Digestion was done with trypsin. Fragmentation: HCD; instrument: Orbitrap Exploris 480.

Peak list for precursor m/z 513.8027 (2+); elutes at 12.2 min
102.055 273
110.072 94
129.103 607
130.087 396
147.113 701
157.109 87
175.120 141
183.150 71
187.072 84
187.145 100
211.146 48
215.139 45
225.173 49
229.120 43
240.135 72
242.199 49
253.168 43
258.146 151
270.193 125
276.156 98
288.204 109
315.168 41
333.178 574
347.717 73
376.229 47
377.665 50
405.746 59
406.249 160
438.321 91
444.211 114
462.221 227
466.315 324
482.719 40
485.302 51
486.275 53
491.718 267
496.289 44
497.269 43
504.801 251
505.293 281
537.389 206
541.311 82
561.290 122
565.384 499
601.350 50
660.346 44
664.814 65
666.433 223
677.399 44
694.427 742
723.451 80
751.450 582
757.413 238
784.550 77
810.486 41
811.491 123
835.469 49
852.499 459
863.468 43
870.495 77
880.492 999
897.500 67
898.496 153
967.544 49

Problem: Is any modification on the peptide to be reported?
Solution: No.

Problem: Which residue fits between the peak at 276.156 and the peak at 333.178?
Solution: A gap of 57.022 fits glycine (G), residue mass 57.021.

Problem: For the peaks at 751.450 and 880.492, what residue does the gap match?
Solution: It works out to 129.042, which fits glutamate (E) (residue mass 129.043).

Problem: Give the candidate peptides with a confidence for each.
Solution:
* RLPVVEGEK, 0.99

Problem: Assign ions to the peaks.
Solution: b8+ (880.492), b6+ (694.427), y1+ (147.113), y1-H2O+ (129.103), b7+ (751.450), y3+ (333.178), b5+ (565.384), a8+ (852.499), y1-NH3+ (130.087), b4+ (466.315), p-NH3++ (505.293), E immonium (102.055), p-H2O++ (504.801), y7+ (757.413), y4+ (462.221), a6+ (666.433), a5+ (537.389), y2-H2O+ (258.146), b2+ (270.193), y5+ (561.290), y4-H2O+ (444.211), y2+ (276.156), a4+ (438.321), int EG (187.072), a7+ (723.451), y8+ (870.495), b6++ (347.717), int LP-CO (183.150), a2+ (242.199), int LP (211.146), b7++ (376.229), b6-NH3+ (677.399), b8-NH3+ (863.468), int VE (229.120), b2-NH3+ (253.168), y3-H2O+ (315.168)

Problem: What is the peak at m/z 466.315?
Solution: m/z 466.315, ion b4+, the first 4 residues (RLPV), charge 1+.

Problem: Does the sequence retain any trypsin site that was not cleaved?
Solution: 1 left uncut: after R1.

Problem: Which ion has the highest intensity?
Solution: m/z 880.492, ion b8+, the first 8 residues (RLPVVEGE), charge 1+.

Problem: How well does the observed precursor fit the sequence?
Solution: Calculation gives m/z 513.8007, hence an error of +3.8 ppm.